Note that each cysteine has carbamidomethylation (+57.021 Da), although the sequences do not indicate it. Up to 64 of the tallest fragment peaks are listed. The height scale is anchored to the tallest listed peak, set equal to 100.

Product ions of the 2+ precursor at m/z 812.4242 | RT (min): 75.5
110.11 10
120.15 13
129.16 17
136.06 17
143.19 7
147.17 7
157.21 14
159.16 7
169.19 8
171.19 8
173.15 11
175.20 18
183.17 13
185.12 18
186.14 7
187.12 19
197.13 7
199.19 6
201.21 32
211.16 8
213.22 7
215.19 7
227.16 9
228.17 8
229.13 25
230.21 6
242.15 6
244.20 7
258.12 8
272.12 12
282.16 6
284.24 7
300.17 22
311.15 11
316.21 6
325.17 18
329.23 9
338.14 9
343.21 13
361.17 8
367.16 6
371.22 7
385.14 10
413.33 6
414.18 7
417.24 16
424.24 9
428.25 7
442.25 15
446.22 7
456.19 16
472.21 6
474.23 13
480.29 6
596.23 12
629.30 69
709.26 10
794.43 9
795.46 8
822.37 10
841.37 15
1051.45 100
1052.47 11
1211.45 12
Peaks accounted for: a_2 157.21, y_1 175.20, b_2 185.12, b_3 316.21, b_4-H2O 385.14, y_3 417.24, a_5 446.22, b_5-H2O 456.19, b_5 474.23, y_5 629.30, y_7 841.37, y_9 1051.45, y_9 M+1 1052.47
Leading candidate: ALMSAVPIPDPDLER (99%)
Mods: none
Calculated mass: 1622.8338 Da
Bonds covered: 8 of 14
Residues whose order the peaks leave open: A1-L2, S4-A5, P7-I8, P9-D10, P11-D12, L13-E14

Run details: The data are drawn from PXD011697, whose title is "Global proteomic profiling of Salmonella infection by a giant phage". Species: Salmonella phage SPN3US. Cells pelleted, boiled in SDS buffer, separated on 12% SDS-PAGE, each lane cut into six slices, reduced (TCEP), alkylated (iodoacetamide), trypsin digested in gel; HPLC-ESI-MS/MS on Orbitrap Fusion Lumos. Sample details: material: cells; medium: M9CA medium with glucose. Protease used: trypsin. The instrument in this experiment was Orbitrap Fusion Lumos. MS2 resolution: low (0.5 m/z tolerance).